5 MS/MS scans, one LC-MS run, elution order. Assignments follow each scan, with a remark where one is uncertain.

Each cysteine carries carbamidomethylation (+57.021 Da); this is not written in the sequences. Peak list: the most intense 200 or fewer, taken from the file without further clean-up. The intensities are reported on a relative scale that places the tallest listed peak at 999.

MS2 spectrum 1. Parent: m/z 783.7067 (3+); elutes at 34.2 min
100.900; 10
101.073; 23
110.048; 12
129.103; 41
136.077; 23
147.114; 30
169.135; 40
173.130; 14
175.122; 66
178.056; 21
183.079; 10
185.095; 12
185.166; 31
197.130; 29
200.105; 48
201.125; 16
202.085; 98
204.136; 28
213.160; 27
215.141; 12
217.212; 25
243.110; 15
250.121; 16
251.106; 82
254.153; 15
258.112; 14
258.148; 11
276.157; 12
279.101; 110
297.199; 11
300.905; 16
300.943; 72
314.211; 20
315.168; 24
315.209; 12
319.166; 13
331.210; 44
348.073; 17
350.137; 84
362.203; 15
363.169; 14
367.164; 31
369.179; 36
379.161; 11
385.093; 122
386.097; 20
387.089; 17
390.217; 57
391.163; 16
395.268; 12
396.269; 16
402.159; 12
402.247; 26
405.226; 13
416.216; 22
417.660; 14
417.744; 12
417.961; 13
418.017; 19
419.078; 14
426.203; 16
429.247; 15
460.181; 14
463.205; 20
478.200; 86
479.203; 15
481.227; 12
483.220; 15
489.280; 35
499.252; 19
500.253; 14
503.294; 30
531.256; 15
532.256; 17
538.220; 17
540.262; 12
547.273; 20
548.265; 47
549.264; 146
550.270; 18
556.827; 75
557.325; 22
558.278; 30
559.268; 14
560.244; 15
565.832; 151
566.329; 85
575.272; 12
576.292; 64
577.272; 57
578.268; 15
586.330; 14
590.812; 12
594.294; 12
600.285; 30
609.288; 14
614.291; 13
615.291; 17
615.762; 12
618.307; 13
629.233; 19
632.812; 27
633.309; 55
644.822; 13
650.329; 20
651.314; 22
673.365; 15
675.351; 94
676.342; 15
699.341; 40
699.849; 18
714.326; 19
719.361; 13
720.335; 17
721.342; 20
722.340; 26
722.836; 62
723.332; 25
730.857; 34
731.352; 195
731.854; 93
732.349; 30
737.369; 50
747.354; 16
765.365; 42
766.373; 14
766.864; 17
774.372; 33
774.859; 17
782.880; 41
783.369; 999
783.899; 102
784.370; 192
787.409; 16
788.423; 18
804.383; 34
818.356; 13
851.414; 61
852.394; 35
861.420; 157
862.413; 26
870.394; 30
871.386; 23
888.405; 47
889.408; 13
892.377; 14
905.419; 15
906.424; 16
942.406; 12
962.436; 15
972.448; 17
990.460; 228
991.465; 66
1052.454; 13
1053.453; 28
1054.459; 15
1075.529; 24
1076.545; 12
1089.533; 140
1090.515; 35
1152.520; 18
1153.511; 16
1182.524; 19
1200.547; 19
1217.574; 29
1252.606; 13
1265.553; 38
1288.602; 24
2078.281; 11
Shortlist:
1) SNLTTDQGAPVGDNQNSM[Oxidation]TAGVR, probability 0.99
PTMs: oxidation on M18; Theoretical neutral mass: 2348.0663 Da
What each peak is: 731.352 -> y14(2+), 202.085 -> b2, 731.854 -> y14(2+) iso1, 175.122 -> y1, 722.836 -> y14-NH3(2+), 851.414 -> y8, 633.309 -> y6-NH3, 737.369 -> y7, 888.405 -> b9, 331.210 -> y3, 699.341 -> y14-CH4SO(2+), 1265.553 -> y12, 369.179 -> y7(2+), 503.294 -> y5, 870.394 -> b9-H2O, 402.247 -> y4, 722.340 -> y14-H2O(2+), 723.332 -> y14-NH3(2+) iso1, 315.168 -> b3, 871.386 -> b9-NH3, 101.073 -> immonium Q, 416.216 -> b4, 650.329 -> y6, 499.252 -> b5-H2O, 699.849 -> y14-CH4SO(2+) iso1, 720.335 -> y7-NH3, 766.864 -> y15(2+), 426.203 -> y8(2+), 787.409 -> y8-CH4SO, 962.436 -> y9-NH3, 483.220 -> internal PVGDN, 673.365 -> y7-CH4SO, 254.153 -> internal PVG, 586.330 -> y6-CH4SO, 719.361 -> y7-H2O, 614.291 -> b6-H2O, 889.408 -> b9 iso1, 481.227 -> y9-H2O(2+)

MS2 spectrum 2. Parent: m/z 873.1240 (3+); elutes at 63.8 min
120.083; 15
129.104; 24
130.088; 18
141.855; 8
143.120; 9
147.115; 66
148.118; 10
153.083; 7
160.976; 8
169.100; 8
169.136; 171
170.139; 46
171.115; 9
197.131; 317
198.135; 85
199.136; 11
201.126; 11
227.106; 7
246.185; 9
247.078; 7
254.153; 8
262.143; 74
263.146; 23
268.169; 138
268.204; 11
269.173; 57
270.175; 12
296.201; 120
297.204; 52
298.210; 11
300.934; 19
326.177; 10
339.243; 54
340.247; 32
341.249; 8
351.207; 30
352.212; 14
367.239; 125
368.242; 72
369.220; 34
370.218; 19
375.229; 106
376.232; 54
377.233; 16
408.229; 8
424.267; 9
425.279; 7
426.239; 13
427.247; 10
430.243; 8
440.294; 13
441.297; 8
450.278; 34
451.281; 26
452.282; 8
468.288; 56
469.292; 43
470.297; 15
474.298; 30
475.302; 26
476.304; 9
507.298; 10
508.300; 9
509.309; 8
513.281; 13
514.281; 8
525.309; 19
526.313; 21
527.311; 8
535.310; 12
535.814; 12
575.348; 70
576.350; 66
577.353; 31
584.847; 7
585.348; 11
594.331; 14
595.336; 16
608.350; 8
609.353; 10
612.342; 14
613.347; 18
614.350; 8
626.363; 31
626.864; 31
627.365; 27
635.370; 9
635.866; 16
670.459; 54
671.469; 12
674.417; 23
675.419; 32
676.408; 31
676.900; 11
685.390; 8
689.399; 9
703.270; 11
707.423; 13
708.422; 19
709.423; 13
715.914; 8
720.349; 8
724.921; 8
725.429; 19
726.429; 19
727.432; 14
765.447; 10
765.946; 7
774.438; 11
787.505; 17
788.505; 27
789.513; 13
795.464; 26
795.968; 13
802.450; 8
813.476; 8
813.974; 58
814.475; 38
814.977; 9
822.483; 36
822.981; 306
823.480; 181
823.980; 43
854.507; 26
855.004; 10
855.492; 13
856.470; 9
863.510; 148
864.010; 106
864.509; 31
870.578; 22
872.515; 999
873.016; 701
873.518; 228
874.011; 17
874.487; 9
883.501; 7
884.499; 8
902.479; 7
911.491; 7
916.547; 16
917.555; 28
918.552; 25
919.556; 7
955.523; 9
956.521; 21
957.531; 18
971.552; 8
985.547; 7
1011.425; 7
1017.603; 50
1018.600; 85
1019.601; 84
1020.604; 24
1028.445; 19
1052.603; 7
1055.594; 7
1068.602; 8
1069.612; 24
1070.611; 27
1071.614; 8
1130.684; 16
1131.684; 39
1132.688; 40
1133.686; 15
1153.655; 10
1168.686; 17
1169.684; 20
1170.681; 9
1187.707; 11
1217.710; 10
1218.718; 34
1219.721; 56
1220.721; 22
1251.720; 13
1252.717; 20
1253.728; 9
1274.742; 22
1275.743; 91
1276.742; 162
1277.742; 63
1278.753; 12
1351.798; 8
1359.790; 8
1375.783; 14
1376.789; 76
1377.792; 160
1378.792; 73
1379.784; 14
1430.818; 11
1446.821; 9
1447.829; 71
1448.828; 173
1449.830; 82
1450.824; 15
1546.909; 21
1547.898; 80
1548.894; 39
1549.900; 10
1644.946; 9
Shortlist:
1) MDVDQNPEVPASFGIM[Oxidation]SIPTLLVK, probability 0.90
PTMs: oxidation on M16; Theoretical neutral mass: 2616.3179 Da; Protein match: Thioredoxin (trxA, A0A2R8A1R7); Residues: 54-77; Protein's organism: Carnobacterium divergens
What each peak is: 147.115 -> y1, 670.459 -> y6, 1017.603 -> y9, 795.464 -> y15(2+), 129.104 -> y1-H2O, 870.578 -> y8, 1169.684 -> y11-H2O, 1028.445 -> b9, 130.088 -> y1-NH3, 1130.684 -> y10, 120.083 -> immonium F, 795.968 -> y15(2+) iso1, 671.469 -> y6 iso1, 703.270 -> b6, 585.348 -> y11-H2O(2+), 1187.707 -> y11, 148.118 -> y1 iso1, 1170.681 -> y11-H2O iso1, 246.185 -> y2, 1011.425 -> b9-NH3, 247.078 -> b2

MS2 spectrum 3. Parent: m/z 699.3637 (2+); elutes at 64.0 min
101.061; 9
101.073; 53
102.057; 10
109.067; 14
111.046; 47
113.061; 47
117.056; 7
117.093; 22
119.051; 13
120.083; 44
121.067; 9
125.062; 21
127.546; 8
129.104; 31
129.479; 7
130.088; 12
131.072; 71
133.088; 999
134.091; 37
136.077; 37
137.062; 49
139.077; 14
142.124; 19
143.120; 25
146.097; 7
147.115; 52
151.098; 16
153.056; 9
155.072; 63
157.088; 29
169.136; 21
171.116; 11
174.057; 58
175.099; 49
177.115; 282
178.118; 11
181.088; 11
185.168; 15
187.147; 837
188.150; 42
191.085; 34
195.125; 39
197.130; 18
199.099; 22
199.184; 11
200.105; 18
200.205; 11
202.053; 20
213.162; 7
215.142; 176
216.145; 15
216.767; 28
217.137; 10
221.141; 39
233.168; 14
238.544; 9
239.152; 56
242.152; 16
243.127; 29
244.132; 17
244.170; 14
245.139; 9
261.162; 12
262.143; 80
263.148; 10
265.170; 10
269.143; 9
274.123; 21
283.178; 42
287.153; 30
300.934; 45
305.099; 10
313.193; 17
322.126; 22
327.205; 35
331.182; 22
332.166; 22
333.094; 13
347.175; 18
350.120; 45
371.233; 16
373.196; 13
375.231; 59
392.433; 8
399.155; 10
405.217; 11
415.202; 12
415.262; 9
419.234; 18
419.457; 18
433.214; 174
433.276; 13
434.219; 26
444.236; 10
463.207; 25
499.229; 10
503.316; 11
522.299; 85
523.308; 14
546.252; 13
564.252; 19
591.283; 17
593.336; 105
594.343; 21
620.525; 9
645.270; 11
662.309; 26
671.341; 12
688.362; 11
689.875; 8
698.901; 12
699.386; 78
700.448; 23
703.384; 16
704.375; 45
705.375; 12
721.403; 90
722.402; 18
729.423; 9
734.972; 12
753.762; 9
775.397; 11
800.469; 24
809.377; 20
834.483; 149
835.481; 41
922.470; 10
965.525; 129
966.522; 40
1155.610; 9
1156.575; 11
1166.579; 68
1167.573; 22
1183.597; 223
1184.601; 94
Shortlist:
1) TLNNQFASFIDK, probability 0.55
2) anything else, probability 0.45
What each peak is: 187.147 -> a2, 1183.597 -> y10, 215.142 -> b2, 1184.601 -> y10 iso1, 522.299 -> y4, 262.143 -> y2, 375.231 -> y3, 101.073 -> immonium Q, 147.115 -> y1, 120.083 -> immonium F, 188.150 -> a2 iso1, 129.104 -> y1-H2O, 197.130 -> b2-H2O, 347.175 -> internal QFA, 419.234 -> internal ASFI, 244.132 -> y2-H2O, 216.145 -> b2 iso1, 130.088 -> y1-NH3, 405.217 -> y7-H2O(2+), 263.148 -> y2 iso1

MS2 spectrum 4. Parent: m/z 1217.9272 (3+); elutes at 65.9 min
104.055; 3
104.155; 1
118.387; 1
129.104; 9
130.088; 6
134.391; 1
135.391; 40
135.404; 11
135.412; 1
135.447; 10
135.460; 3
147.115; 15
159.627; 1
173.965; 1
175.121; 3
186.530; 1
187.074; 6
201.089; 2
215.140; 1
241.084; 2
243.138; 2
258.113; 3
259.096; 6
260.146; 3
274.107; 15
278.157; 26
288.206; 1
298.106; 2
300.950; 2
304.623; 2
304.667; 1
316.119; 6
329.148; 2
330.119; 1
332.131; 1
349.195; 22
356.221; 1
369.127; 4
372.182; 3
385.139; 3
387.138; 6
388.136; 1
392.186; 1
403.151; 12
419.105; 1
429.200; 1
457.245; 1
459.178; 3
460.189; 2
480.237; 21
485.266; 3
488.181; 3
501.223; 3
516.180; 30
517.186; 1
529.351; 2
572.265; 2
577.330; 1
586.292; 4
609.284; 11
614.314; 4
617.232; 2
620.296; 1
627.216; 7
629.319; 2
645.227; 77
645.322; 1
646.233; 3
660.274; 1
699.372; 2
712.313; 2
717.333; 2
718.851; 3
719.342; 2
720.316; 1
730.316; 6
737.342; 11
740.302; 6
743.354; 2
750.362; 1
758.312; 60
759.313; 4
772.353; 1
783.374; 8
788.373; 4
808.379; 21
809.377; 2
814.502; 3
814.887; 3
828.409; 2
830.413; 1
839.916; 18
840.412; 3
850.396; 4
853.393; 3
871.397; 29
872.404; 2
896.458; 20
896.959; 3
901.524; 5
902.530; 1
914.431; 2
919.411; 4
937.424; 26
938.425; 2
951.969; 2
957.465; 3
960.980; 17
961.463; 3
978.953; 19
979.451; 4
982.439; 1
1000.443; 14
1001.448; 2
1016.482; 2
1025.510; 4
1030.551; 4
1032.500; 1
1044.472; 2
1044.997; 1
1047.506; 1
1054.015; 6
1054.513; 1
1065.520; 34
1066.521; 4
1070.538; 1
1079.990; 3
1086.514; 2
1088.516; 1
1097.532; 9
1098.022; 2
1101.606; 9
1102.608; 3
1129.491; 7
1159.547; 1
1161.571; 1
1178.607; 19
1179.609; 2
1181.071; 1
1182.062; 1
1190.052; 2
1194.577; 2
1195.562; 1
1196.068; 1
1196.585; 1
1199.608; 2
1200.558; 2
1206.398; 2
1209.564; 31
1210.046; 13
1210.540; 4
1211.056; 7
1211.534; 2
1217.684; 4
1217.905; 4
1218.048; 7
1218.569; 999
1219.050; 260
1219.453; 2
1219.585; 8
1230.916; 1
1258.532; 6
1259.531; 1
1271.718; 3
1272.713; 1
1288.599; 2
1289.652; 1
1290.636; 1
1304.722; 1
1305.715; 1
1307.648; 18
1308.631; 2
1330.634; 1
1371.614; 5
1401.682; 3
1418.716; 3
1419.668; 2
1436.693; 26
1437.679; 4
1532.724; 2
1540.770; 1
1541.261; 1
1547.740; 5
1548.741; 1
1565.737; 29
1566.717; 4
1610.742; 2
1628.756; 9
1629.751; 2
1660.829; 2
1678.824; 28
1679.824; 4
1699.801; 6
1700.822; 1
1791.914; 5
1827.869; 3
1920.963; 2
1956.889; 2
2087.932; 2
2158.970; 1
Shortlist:
1) AEEEIAELEDEEKAEFLEEM[Oxidation]GIAESGLDQLIR, probability 0.35
2) anything else, probability 0.65
What each peak is: 1101.606 -> y10, 1129.491 -> b10, 1258.532 -> b11, 901.524 -> y8, 1030.551 -> y9, 814.502 -> y7, 175.121 -> y1, 1401.682 -> y13-NH3, 1271.718 -> y12, 1102.608 -> y10 iso1, 1418.716 -> y13, 104.055 -> immonium M, 459.178 -> b4, 201.089 -> b2, 572.265 -> b5, 529.351 -> y4, 1044.472 -> b18-NH3(2+), 2087.932 -> b18-NH3, 1196.585 -> precursor-CH4SO(3+), 830.413 -> y15-NH3(2+), 1259.531 -> b11 iso1, 772.353 -> b7, 288.206 -> y2, 1272.713 -> y12 iso1, 902.530 -> y8 iso1, 1541.261 -> y27(2+) iso1, 1540.770 -> y27(2+)

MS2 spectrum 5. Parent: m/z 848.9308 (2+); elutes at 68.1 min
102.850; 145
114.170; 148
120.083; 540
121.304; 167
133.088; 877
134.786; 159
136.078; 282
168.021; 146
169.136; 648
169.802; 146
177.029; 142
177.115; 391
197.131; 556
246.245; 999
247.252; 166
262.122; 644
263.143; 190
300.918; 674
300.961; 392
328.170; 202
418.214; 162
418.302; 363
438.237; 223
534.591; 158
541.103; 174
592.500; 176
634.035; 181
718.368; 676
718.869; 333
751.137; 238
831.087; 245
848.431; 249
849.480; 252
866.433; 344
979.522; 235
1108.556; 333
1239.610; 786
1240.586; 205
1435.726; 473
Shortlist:
1) FNPVMELEDLAGFSK, probability 0.90
PTMs: none; Theoretical neutral mass: 1695.8178 Da
What each peak is: 1239.610 -> y11, 718.368 -> y13(2+), 262.122 -> b2, 120.083 -> immonium F, 1435.726 -> y13, 866.433 -> y8, 718.869 -> y13(2+) iso1, 1108.556 -> y10, 979.522 -> y9, 438.237 -> y4, 328.170 -> internal PVM

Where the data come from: The sample: material: bacterial cells; medium: meat simulation medium; time: exponential growth phase. The digest was prepared with trypsin. Instrument: Q Exactive HF-X, HCD.